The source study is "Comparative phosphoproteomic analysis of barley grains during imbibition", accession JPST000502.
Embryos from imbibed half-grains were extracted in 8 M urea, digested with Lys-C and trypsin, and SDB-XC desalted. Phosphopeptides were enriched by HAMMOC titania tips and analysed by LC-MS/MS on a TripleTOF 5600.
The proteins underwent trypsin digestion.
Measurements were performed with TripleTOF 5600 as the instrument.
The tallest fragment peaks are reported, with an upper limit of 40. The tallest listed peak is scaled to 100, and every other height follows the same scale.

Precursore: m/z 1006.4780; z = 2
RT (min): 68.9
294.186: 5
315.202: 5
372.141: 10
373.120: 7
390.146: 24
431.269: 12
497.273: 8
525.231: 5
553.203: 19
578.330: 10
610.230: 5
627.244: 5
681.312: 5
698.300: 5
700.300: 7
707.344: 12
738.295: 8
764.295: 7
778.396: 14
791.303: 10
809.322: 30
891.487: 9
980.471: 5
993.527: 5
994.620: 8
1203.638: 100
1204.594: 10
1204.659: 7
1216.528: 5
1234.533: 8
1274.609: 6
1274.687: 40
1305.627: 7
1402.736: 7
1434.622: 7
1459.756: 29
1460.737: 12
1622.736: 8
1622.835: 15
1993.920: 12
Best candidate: C(cam)TQYGQAPNTLAEFGLNK
Probability correct: 0.99
Runners-up: none found
Modified residues: carbamidomethylation on C1; Calculated mass: 2010.9469 Da; Precursor mass error: -2.7 ppm; Share of listed intensity explained: 73%; Bond coverage: 9 of 17; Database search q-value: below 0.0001; Neutral mass: 2010.941 Da; Stretches of unproven order: C1-Q3, P8-T10, A12-E13, G15-K18
Annotation:
431.269 → y4
578.330 → y5
778.396 → y7
891.487 → y8
1203.638 → y11
1274.687 → y12
1402.736 → y13
1459.756 → y14
1622.835 → y15
390.146 → b3
553.203 → b4
610.230 → b5
738.295 → b6
809.322 → b7
1234.533 → b11
1434.622 → b13
372.141 → b3-H2O
373.120 → b3-NH3
791.303 → b7-H2O
1216.528 → b11-H2O
497.273 → int. PNTLA